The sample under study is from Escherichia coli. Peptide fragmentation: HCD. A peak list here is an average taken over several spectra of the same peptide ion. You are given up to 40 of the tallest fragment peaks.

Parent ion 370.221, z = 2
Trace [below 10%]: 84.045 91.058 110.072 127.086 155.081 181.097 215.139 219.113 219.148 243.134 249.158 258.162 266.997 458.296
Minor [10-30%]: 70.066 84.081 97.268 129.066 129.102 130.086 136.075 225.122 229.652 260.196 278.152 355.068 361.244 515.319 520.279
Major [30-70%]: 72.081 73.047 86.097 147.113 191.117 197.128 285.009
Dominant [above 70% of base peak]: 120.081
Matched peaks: 147.113 [y1 +K]; 260.196 [y2 +L]; 361.244 [y3 +T]; 458.296 [y4 +P]; 229.652 [y4++]; 515.319 [y5 +G]; 258.162 [y5++]; 225.122 [b2 +Q(pyro)I]; 129.102 [y1-H2O]; 130.086 [y1-NH3]; 249.158 [y5-H2O++]; 84.045 [a1]; 197.128 [a2]; 70.066 [Imm-P]; 84.081 [Imm-K-NH3]; 86.097 [Imm-L/I]
Leading candidate: Q(pyro)IGPTLK - 0.99
Calculated mass: 738.4276 Da | Cleavages seen: 5 of 6 | Protein match: Glutathione synthetase (gshB, P04425) | Residues the ladder does not order: Q1-I2